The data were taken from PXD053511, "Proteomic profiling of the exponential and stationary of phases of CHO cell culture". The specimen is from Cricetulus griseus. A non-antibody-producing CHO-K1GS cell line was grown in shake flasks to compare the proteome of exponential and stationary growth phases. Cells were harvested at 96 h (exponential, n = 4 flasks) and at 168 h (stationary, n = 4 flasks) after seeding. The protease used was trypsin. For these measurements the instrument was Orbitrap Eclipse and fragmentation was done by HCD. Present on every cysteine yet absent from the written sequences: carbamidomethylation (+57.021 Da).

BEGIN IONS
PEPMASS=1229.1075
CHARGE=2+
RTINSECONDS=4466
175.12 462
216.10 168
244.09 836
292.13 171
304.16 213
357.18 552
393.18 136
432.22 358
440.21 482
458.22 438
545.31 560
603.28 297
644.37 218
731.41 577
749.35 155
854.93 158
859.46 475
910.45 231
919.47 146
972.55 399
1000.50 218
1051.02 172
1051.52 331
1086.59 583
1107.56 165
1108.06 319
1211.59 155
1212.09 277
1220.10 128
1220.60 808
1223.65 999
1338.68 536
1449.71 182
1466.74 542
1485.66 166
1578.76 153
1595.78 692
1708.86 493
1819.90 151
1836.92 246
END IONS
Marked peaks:
- y(1), 175.12
- y(2), 304.16
- y(3), 432.22
- y(4), 545.31
- y(5), 644.37
- y(6), 731.41
- y(7), 859.46
- y(8), 972.55
- y(9), 1086.59
- y(10), 1223.65
- y(11), 1338.68
- y(12), 1466.74
- y(13), 1595.78
- y(14), 1708.86
- y(14)^2, 854.93
- y(15), 1836.92
- y(16)^2, 1000.50
- y(17)^2, 1051.02
- y(18)^2, 1107.56
- b(2), 244.09
- b(3), 357.18
- b(4), 458.22
- b(6), 749.35
- b(12), 1485.66
- y(12)-17, 1449.71
- y(13)-17, 1578.76
- y(15)-17, 1819.90
- y(15)-17^2, 910.45
- b(4)-18, 440.21
- b(5)-18, 603.28
- a(2), 216.10
- p-18^2, 1220.10
- p-17^2, 1220.60
- internal YQ, 292.13
- internal TYQ, 393.18
- y(17)^2 isotope, 1051.52
- y(18)^2 isotope, 1108.06
ID: NELTYQLEQDHNLQSVLQER [99%]
Mods: none; Precursor mass error: +3.0 ppm; Matched intensity: 96%; Backbone bonds with an ion: 18 of 19; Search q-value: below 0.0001; Observed mass: 2456.200 Da